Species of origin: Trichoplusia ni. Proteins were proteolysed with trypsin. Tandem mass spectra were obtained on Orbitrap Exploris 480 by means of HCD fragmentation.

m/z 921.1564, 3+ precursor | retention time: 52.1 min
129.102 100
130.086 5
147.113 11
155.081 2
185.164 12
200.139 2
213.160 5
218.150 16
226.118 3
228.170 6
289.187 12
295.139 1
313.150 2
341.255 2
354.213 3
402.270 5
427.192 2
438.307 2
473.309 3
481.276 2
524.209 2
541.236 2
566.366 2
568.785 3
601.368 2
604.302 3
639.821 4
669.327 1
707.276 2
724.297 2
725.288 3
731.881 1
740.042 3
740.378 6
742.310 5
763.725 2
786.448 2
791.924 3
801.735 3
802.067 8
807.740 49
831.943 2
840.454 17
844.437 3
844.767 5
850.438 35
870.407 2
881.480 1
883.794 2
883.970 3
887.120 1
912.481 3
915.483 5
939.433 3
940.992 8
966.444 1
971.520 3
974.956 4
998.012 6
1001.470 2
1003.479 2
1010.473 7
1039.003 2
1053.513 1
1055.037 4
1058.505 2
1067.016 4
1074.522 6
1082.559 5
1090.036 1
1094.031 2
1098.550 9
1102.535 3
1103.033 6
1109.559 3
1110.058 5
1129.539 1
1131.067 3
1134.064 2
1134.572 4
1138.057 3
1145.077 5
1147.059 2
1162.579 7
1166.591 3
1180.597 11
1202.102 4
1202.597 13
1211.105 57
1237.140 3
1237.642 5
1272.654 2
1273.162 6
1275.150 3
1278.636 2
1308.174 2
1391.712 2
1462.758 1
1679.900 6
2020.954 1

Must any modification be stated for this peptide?
Yes, it bears carbamidomethylation on C15.

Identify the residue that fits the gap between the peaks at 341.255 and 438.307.
With a residue mass of 97.053, proline (P) matches the gap of 97.052.

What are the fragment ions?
{"147.113": "y1 +K", "218.150": "y2 +A", "289.187": "y3 +A", "402.270": "y4 +L", "473.309": "y5 +A", "601.368": "y7 +GA", "786.448": "y10 +GGA", "971.520": "y13 +GGA", "791.924": "y18^2", "1679.900": "y19 +P", "840.454": "y19^2", "883.970": "y20^2 +S", "912.481": "y21^2 +G", "940.992": "y22^2 +G", "998.012": "y23^2 +N", "1055.037": "y24^2 +N", "1098.550": "y25^2 +S", "1134.064": "y26^2 +A", "1162.579": "y27^2 +G", "1211.105": "y28^2 +P", "807.740": "y28^3", "1275.150": "y29^2 +K", "850.438": "y29^3", "213.160": "b2 +LV", "341.255": "b3 +K", "438.307": "b4 +P", "566.366": "b6 +GA", "881.480": "b9 +SNN", "1082.559": "b12 +GGS", "1109.559": "b25^2", "1145.077": "b26^2 +A", "1180.597": "b27^2 +A", "1237.140": "b28^2 +L", "1272.654": "b29^2 +A", "1308.174": "b30^2 +A", "129.102": "y1-H2O", "130.086": "y1-NH3", "200.139": "y2-H2O", "831.943": "y19-NH3^2", "1090.036": "y25-NH3^2", "1202.102": "y28-H2O^2", "1202.597": "y28-NH3^2", "185.164": "a2", "915.483": "p-NH3^3", "155.081": "internal-PG", "226.118": "internal-PGA", "228.170": "internal-VK", "313.150": "internal-PGAS", "354.213": "internal-KPGA", "427.192": "internal-PGASN", "541.236": "internal-PGASNN", "1110.058": "b25^2 13C", "1134.572": "y26^2 13C", "1237.642": "b28^2 13C", "1273.162": "b29^2 13C"}

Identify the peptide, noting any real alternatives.
LVKPGASNNGGSPPC[+57.0215]VVRGGAGGAGAALAAK (confident, 99%)